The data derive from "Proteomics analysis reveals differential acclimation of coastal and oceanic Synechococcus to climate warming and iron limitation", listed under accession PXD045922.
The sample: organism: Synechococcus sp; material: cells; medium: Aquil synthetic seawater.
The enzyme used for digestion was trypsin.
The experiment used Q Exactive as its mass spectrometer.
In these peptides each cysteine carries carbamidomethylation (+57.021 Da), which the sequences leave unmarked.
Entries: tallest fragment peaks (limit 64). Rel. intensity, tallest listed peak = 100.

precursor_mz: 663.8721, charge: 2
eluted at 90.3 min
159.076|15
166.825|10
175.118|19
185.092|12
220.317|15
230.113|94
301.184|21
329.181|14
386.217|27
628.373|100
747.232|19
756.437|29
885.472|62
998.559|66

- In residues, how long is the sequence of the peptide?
  It contains 13 residues.

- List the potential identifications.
  SAAVLEQPVLGSR (confident)

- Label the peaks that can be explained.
  628.373 -> y6, 230.113 -> b3, 998.559 -> y9, 885.472 -> y8, 756.437 -> y7, 301.184 -> a4, 175.118 -> y1, 159.076 -> b2, 329.181 -> b4

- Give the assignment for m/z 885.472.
  You are looking at y8 at m/z 885.472, which corresponds to the last 8 residues (EQPVLGSR), charge 1+.